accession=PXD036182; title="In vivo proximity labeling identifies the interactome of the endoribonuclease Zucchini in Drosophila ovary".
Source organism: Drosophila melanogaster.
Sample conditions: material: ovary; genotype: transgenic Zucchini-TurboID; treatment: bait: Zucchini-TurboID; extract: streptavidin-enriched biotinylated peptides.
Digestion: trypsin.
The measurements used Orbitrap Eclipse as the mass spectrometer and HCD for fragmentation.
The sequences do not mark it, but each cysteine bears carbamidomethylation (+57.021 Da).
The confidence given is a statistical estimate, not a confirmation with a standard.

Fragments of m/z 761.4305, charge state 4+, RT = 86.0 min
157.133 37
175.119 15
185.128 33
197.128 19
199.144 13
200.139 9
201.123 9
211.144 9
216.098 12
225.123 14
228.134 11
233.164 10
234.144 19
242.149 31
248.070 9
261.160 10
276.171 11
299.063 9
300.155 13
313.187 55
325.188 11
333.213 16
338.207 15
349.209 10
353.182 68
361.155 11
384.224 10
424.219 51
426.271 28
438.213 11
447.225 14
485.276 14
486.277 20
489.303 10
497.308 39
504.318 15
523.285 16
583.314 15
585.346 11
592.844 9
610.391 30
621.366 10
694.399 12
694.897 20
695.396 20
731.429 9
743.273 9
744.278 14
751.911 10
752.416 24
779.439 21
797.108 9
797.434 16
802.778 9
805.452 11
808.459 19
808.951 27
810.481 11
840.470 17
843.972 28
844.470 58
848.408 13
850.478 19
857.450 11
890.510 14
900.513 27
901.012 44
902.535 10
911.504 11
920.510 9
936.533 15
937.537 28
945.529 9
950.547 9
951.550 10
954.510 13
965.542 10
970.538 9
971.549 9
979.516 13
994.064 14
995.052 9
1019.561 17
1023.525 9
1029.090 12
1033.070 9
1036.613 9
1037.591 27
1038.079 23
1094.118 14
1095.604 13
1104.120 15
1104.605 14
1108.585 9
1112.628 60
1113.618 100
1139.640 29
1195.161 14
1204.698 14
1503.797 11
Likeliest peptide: AIQLAISCLSSVLAIDFKPNGIEIGVVSK
Certainty: confident
Modifications: only the fixed ones
Elemental formula: C137H232N34O41S
Share of listed intensity explained: 33%
Backbone bonds with an ion: 17 of 28
Source protein: Proteasome subunit alpha type-6 (Prosalpha1, Q9XZJ4)
Organism: Drosophila melanogaster
Neutral mass: 3041.693 Da
Order taken from the database: A1-I2, S7-C8, S10-V12, F17-K18, P19-I22, E23-I24, G25-V26, S28-K29
Ions assigned: 1112.628 y11, 313.187 b3, 901.012 y17++ 13C, 497.308 b5, 157.133 a2, 185.128 b2, 610.391 b6, 426.271 b4, 843.972 y16++, 900.513 y17++, 695.396 y13++ 13C2, 694.897 y13++ 13C, 808.459 y15++, 234.144 y2, 333.213 y3, 447.225 internal AIDF, 1095.604 y11-NH3, 300.155 internal AID, 694.399 y13++, 361.155 internal ISC, 857.450 b8, 751.911 y14++, 489.303 y5, 731.429 y7, 971.549 b9 13C, 970.538 b9